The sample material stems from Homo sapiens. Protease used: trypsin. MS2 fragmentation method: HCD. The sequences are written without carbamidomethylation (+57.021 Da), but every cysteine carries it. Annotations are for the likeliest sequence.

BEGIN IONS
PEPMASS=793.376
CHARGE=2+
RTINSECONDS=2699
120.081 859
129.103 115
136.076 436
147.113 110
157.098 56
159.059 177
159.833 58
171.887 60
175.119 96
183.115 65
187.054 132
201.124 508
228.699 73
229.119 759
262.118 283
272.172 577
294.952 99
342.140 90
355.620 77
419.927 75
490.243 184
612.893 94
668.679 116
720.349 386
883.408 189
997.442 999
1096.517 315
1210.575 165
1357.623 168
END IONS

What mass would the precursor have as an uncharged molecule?
Evaluating 2 × (m/z − 1.00728) gives 1584.737 Da.

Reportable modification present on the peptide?
Reportable modification: yes; deamidation on Q9.

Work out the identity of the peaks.
* 147.113 = y1+
* 490.243 = y4+
* 720.349 = y6+
* 883.408 = y7+
* 997.442 = y8+
* 1096.517 = y9+
* 1210.575 = y10+
* 1357.623 = y11+
* 229.119 = b2+
* 129.103 = y1-H2O+
* 201.124 = a2+
* 262.118 = internal-FN
* 120.081 = immonium F
* 136.076 = immonium Y

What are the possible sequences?
  VEFNVNYTQ[Deamidated]DLDK - 99%

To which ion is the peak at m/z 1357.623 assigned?
The identity of the m/z 1357.623 peak is y11+: the last 11 residues (FNVNYTQDLDK), charge 1+.